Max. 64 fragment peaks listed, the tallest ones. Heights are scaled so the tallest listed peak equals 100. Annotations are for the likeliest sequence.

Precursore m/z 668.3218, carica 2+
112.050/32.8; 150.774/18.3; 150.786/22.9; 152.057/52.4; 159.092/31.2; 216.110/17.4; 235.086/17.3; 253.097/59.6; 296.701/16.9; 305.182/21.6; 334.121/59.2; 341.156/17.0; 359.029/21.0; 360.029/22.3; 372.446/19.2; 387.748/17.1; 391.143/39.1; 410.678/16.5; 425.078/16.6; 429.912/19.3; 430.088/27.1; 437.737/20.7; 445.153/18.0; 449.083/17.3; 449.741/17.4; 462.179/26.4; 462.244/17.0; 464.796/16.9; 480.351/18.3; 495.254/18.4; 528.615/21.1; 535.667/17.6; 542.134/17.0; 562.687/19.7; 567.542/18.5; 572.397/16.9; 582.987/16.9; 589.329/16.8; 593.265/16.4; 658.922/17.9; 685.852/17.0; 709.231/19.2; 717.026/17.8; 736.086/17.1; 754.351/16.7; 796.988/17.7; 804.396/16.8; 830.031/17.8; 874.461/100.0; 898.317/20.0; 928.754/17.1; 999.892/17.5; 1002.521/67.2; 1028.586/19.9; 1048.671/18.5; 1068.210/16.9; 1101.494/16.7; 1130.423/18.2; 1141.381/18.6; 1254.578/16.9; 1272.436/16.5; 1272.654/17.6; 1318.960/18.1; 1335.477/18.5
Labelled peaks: y9 = 874.46, y11 = 1002.52, b2 = 334.12, b3 = 391.14, imm W = 159.09, b4 = 462.18, y3 = 305.18, y9^2 = 437.74, y6 = 589.33
Candidates, best first:
1. WM(ox)GAPSTGQVTGK: high, 90%
PTMs: oxidation on M2
Theoretical neutral mass: 1334.6289 Da
Mass error: +0.1 ppm
Matched intensity: 26%
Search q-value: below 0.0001
Protein match: Uncharacterized protein (CHLRE_02g103300v5, A0A2K3E2F5)
Location: 522-534
Protein's organism: Chlamydomonas reinhardtii
Precursor neutral mass: 1334.629 Da

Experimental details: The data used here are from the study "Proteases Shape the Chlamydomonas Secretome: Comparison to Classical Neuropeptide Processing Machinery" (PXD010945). Sample origin: Chlamydomonas reinhardtii. Soluble mating secretome separated by SDS-PAGE, gel slices in-gel digested with trypsin; nanoUPLC C18 reversed-phase, 3-35% acetonitrile gradient, Orbitrap Fusion DDA; Mascot search. Conditions of this sample: material: soluble secretome of mating gametes; extract: SDS-PAGE gel slice, tryptic digest. Digest: trypsin. Source instrument: Orbitrap Fusion.